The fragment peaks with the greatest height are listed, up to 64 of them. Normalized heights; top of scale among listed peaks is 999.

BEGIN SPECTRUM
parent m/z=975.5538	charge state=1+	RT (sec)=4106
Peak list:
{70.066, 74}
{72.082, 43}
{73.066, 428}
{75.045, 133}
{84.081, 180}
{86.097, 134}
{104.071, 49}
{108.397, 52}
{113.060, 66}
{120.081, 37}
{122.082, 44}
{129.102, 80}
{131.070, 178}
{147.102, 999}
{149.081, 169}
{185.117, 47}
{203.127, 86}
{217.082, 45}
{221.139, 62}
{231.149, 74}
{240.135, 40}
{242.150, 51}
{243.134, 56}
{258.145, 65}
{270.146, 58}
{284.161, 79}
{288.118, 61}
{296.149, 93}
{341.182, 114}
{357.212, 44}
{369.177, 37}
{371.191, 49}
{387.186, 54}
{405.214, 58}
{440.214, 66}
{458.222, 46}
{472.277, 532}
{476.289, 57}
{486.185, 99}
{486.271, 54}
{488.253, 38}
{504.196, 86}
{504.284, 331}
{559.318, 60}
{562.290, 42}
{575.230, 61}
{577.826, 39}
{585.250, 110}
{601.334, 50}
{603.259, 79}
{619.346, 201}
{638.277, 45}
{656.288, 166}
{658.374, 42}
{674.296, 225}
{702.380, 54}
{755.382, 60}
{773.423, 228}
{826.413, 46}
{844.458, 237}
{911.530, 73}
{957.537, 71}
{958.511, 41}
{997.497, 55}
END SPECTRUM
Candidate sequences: {"KEVFPTAAL": "firm"}
Modifications: none; Precursor error: +2.9 ppm; Share of listed intensity explained: 36%; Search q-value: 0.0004; Precursor neutral mass: 974.547 Da
Peak annotations:
m/z 472.277: y5
m/z 504.284: b4
m/z 844.458: b8
m/z 773.423: b7
m/z 619.346: y6
m/z 84.081: imm. K-NH3
m/z 86.097: imm. L/I
m/z 341.182: internal-PTAA
m/z 70.066: imm. P
m/z 957.537: precursor-H2O
m/z 258.145: b2
m/z 270.146: internal-PTA
m/z 476.289: a4
m/z 702.380: b6
m/z 486.271: b4-H2O
m/z 601.334: b5
m/z 357.212: b3
m/z 72.082: imm. V
m/z 120.081: imm. F

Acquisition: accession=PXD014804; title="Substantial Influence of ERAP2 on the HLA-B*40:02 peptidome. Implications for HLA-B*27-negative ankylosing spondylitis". Sample origin: Homo sapiens. Sample conditions: strain: HMy2.C1R transfected with HLA-B*40:02; material: B lymphoblastoid cells; extract: HLA class I-bound peptides (W6/32 immunoaffinity, acid elution). Undigested sample; no protease applied. Mass spectrometer Q Exactive, fragmentation HCD.